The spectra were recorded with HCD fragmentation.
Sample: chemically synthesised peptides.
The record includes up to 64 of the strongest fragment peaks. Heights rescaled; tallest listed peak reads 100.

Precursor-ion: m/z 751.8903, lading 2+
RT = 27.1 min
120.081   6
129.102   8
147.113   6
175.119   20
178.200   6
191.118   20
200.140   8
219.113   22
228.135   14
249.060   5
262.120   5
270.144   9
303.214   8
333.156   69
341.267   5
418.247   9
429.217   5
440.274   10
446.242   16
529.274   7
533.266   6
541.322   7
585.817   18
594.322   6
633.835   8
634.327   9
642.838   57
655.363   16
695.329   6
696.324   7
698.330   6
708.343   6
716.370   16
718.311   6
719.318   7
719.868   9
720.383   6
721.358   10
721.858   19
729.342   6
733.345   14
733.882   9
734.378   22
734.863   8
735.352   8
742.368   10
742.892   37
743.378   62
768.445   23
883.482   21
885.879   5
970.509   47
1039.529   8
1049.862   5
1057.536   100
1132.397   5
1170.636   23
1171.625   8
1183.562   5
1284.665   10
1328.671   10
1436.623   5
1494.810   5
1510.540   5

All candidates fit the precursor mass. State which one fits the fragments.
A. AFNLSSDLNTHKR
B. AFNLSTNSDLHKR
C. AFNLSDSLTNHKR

Option A, AFNLSSDLNTHKR. Matched b and y ion counts: 20 for A, 17 for B and 18 for C.

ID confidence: confident, 99%
Peak labels:
- immonium F, 120.081
- y1, 175.119
- a2, 191.118
- internal-NL-CO, 200.140
- b2, 219.113
- internal-NL, 228.135
- internal-FN, 262.120
- y2, 303.214
- b3, 333.156
- a4, 418.247
- b4-NH3, 429.217
- y3, 440.274
- b4, 446.242
- y9²⁺, 529.274
- b5, 533.266
- y4, 541.322
- y10²⁺, 585.817
- y11-H2O²⁺, 633.835
- y11-NH3²⁺, 634.327
- y11²⁺, 642.838
- y5, 655.363
- y12²⁺, 716.370
- b7-NH3, 718.311
- parent-H2O²⁺, 742.892
- parent-NH3²⁺, 743.378
- y6, 768.445
- y7, 883.482
- y8, 970.509
- y9-H2O, 1039.529
- y9, 1057.536
- y10, 1170.636
- y11, 1284.665
- b12, 1328.671